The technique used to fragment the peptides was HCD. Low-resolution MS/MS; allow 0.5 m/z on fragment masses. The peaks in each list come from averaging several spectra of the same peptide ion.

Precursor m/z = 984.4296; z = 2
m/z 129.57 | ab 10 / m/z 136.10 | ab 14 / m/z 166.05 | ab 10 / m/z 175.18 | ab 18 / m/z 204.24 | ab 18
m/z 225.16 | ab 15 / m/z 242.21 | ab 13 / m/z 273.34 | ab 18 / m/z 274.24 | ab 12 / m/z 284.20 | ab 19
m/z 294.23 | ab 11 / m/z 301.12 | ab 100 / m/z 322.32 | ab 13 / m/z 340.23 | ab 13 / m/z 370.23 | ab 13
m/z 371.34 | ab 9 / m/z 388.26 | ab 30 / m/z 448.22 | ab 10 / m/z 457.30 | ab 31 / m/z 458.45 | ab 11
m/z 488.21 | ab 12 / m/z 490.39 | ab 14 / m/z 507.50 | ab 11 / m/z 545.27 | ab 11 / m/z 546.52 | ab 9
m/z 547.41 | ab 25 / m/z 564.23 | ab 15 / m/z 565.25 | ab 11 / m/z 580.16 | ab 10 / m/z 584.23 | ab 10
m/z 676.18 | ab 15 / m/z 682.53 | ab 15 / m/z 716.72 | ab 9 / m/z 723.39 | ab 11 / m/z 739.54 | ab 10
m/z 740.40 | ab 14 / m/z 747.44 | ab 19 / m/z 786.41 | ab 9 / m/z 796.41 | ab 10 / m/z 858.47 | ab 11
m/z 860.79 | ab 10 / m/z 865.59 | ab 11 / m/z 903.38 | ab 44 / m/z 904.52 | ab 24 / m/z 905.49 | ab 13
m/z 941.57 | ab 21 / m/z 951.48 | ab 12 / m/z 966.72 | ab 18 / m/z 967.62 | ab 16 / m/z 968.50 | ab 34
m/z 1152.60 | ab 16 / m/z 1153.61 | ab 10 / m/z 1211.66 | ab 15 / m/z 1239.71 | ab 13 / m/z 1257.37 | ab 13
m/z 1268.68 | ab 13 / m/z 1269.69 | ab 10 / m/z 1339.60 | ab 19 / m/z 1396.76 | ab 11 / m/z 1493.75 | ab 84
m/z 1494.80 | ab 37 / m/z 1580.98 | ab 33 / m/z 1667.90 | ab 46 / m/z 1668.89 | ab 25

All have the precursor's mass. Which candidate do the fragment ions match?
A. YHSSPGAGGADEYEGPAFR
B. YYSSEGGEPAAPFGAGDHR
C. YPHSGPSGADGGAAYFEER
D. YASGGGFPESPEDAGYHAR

Answer: A

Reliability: 0.99
Labelled peaks: y1 175.18, a2 273.34, b2 301.12, y2 322.32, b3-H2O 370.23, b3 388.26, b4-H2O 457.30, b4-H2O isotope 458.45, y4 490.39, y5 547.41, y6 676.18, b7-H2O 682.53, y15++ 747.44, b9-H2O 796.41, y18++ 903.38, y8-NH3 951.48, y8 968.50, y11 1211.66, y12 1268.68, y12 isotope 1269.69, y13 1339.60, y14 1396.76, y15 1493.75, y15 isotope 1494.80, y16 1580.98, y17 1667.90, y17 isotope 1668.89